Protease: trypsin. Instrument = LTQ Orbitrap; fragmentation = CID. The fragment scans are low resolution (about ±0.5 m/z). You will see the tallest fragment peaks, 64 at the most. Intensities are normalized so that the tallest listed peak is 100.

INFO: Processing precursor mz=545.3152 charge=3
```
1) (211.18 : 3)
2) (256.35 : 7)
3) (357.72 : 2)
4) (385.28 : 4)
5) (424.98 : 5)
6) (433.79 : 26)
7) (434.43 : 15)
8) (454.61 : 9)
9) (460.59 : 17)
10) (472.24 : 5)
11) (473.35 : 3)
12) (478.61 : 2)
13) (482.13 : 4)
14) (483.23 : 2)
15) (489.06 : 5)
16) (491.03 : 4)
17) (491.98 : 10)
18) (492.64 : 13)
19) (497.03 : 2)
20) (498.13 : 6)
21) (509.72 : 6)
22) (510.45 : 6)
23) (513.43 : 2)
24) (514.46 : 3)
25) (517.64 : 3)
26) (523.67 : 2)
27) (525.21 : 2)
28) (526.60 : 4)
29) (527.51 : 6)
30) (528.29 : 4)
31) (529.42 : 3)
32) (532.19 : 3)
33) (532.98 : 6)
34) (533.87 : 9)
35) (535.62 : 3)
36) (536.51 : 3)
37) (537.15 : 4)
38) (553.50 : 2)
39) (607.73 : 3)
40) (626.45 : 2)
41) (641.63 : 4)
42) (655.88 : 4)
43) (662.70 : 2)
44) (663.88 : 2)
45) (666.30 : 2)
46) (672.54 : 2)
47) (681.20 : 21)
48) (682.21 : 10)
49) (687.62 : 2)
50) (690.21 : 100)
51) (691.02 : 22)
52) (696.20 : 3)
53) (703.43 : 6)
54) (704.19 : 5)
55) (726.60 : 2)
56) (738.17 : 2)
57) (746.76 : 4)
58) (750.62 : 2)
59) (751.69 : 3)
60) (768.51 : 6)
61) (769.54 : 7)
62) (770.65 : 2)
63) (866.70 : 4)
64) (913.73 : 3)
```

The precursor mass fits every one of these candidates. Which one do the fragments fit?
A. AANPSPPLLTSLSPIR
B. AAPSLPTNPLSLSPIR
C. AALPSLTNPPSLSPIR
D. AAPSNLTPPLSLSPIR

Which one? C, AALPSLTNPPSLSPIR.

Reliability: high, 99%
Matched peaks: 472.24: y4+, 672.54: y6+, 769.54: y7+, 866.70: y8+, 491.03: y9++, 641.63: y12++, 690.21: y13++, 256.35: b3+, 768.51: b8+, 681.20: y13-H2O++, 770.65: y7+ iso1